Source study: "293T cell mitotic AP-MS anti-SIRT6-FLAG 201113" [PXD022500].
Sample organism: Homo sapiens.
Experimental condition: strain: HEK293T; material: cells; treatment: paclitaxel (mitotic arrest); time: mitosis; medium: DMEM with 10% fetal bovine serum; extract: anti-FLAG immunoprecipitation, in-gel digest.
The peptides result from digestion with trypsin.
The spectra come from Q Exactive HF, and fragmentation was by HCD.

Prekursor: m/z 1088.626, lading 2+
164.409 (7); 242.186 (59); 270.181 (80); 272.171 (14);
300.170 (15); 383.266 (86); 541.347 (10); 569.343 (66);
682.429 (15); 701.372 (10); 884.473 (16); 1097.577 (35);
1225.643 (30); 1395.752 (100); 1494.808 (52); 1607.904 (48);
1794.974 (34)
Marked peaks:
272.17: y2 +PR
884.47: y7
1097.58: y9 +NV
1225.64: y10 +Q
1395.75: y12 +GL
1494.81: y13 +V
1607.90: y14 +L
270.18: b2 +(+57.02)-VL
383.27: b3 +L
569.34: b4 +W
682.43: b5 +L
242.19: a2
541.35: a4
300.17: int. LW
Top hit: (+57.02)-VLLWLVGLQNVFSHQLPR
Certainty: moderate
Observed mass: 2175.237 Da